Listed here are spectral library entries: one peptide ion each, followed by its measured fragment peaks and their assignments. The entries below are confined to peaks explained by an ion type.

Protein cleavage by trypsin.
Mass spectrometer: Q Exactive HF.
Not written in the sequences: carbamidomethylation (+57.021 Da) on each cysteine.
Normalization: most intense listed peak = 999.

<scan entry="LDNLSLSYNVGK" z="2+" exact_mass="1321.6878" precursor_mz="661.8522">
<mz_array>129.1022 130.0864 136.0754 147.1124 186.1232 201.1230 204.1340 229.1179 270.1445 288.1559 303.2025 315.1641 343.1603 365.1441 400.2181 417.2457 428.2483 464.2145 580.3101 667.3402 780.4276 867.4543 980.5322</mz_array>
<intensity_array>366 116 431 265 483 999 475 625 375 261 204 88 655 175 102 244 94 103 167 394 221 538 94</intensity_array>
<ion>"y1-18" "y1-17" "immonium Y" "y1" "y2-18" "a2" "y2" "b2" "int SLS-18" "int SLS" "y3" "a3" "b3" "int SYN" "y4-17" "y4" "int NLSL" "int SYNV" "y5" "y6" "y7" "y8" "y9"</ion>
</scan>
Certainty: 99%

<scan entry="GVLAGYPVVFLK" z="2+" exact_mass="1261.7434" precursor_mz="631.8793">
<mz_array>120.0807 129.1022 130.0861 136.0755 147.1127 157.0969 157.1335 169.1333 185.1280 197.1284 233.1654 242.1493 247.1421 260.1968 261.1582 270.1804 296.1961 313.2228 318.1444 341.2183 407.2644 417.2128 443.2643 506.3318 556.3458 702.4551 922.5463 993.5747</mz_array>
<intensity_array>700 999 181 588 405 597 306 269 240 375 162 289 133 156 100 515 448 48 50 79 353 135 234 212 100 529 244 243</intensity_array>
<ion>"immonium F" "a2" "y1-17" "immonium Y" "y1" "b2" "int LA-28" "int PV-28" "int LA" "int PV" "int FL-28" "int LAG" "int VF" "y2" "int FL" "b3" "int PVV" "a4" "int GYP" "b4" "y3" "int GYPV" "int PVVF" "y4" "int PVVFL" "y6" "y8" "y9"</ion>
</scan>
Certainty: 99%

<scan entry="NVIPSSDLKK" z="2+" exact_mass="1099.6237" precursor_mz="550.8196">
<mz_array>84.0814 86.0970 87.0559 88.0400 129.1022 130.0866 147.1126 157.0966 183.1493 185.0918 186.1235 211.1439 214.1184 242.1854 275.2076 290.0973 309.1929 310.1761 327.2023 387.1492 387.7215 388.2911 500.2336 590.3458 628.3290 677.3828 774.4348 887.5192</mz_array>
<intensity_array>156 395 25 31 334 58 110 20 46 39 999 25 808 37 58 21 27 37 149 168 101 62 134 25 101 53 551 113</intensity_array>
<ion>"immonium K-17" "immonium L/I" "a1" "immonium D" "y1-18" "y1-17" "y1" "int PS-28" "int IP-28" "int PS" "a2" "int IP" "b2" "int LK" "y2" "int SSD" "b3-18" "b3-17" "b3" "int PSSD" "y7^2" "y3" "int PSSDL" "y5" "int PSSDLK" "y6" "y7" "y8"</ion>
</scan>
Certainty: 99%

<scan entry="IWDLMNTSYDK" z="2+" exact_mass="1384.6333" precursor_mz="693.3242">
<mz_array>104.0533 129.1023 130.0866 136.0755 147.1125 159.0913 262.1385 272.1758 300.1713 415.1966 425.2028 512.2358 613.2841 727.3191 858.3632 971.4575 1086.4742</mz_array>
<intensity_array>195 688 298 999 680 896 239 626 274 595 258 281 303 307 304 325 559</intensity_array>
<ion>"immonium M" "y1-18" "y1-17" "immonium Y" "y1" "immonium W" "y2" "a2" "b2" "b3" "y3" "y4" "y5" "y6" "y7" "y8" "y9"</ion>
</scan>
Certainty: 99%